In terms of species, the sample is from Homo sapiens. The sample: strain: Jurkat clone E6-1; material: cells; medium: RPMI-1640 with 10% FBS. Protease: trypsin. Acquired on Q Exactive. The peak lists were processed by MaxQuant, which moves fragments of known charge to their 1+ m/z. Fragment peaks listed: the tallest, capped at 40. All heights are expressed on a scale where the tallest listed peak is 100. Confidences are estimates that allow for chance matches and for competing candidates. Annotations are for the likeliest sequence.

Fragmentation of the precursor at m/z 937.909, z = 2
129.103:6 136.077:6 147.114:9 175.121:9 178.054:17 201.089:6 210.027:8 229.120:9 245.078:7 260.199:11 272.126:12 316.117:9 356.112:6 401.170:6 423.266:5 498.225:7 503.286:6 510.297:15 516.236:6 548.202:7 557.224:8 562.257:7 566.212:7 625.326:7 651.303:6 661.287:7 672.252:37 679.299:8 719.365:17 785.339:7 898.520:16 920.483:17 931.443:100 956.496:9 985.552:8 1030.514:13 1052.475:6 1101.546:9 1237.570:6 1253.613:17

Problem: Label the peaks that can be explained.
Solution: 129.103 -> y1-H2O; 147.114 -> y1; 260.199 -> y2; 272.126 -> b3; 316.117 -> internal-DEA; 401.170 -> b4; 503.286 -> y4; 557.224 -> internal-PDSEQ; 672.252 -> internal-PDSEQD; 719.365 -> y6; 931.443 -> y8; 1030.514 -> y9; 1101.546 -> y10

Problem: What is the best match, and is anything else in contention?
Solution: {"GDVEEDEAVPDSEQDIK": 0.99}

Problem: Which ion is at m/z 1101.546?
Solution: The signal at m/z 1101.546 is annotated y10: the last 10 residues (AVPDSEQDIK), charge 1+.

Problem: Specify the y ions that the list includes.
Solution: y1, y2, y4, y6, y8, y9 and y10.